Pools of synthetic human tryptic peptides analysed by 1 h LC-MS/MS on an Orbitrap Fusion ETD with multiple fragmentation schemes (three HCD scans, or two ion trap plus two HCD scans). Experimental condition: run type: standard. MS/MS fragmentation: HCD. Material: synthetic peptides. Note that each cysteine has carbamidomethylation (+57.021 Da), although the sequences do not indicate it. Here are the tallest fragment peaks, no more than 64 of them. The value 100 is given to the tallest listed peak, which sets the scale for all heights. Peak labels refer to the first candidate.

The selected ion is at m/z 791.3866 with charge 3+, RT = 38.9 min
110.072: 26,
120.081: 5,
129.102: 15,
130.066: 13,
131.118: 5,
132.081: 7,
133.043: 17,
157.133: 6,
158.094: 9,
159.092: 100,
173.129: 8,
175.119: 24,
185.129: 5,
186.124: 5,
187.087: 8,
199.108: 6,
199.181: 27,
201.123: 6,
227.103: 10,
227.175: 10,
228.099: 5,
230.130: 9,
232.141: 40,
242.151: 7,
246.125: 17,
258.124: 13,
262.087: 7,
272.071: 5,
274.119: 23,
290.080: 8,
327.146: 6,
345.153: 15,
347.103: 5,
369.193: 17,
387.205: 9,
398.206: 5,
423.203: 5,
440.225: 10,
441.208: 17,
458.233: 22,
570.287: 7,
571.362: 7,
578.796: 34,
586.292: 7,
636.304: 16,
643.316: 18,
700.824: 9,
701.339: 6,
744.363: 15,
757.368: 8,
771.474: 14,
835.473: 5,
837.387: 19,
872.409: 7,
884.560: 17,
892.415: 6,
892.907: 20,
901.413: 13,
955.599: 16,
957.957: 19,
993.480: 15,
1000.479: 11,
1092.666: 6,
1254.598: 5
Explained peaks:
immonium C(cam)	133.04
internal AL-CO	157.13
y1-NH3	158.09
immonium W	159.09
a2	173.13
y1	175.12
internal AL	185.13
internal PE-CO	199.11
b2	201.12
internal PE	227.10
internal WA-CO	230.13
y2	232.14
internal LQ	242.15
internal SW-CO	246.13
internal WA	258.12
internal SW	274.12
internal SWA-H2O	327.15
internal SWA	345.15
b3-H2O	369.19
b3	387.21
b4-H2O	440.23
y4-NH3	441.21
b4	458.23
y11-NH3++	570.29
y11++	578.80
y6	586.29
y12++	636.30
y7	643.32
y13++	700.82
y8	744.36
y14++	757.37
y15++	837.39
y9	872.41
y16-H2O++	892.42
y16-NH3++	892.91
y16++	901.41
b17++	957.96
y18++	993.48
y10	1000.48
y12-NH3	1254.60
Ranking:
1. LSWALQCLEDRQQTGGAPEGR (99%)
Modifications: only the fixed ones; Elemental formula: C99H158N32O34S; Calculated monoisotopic mass: 2371.1339 Da; Mass error: +1.7 ppm; Share of listed intensity explained: 73%; Backbone bonds with an ion: 17 of 20; Measured neutral mass: 2371.138 Da; Residues whose order the peaks leave open: L1-S2, G16-A17, P18-E19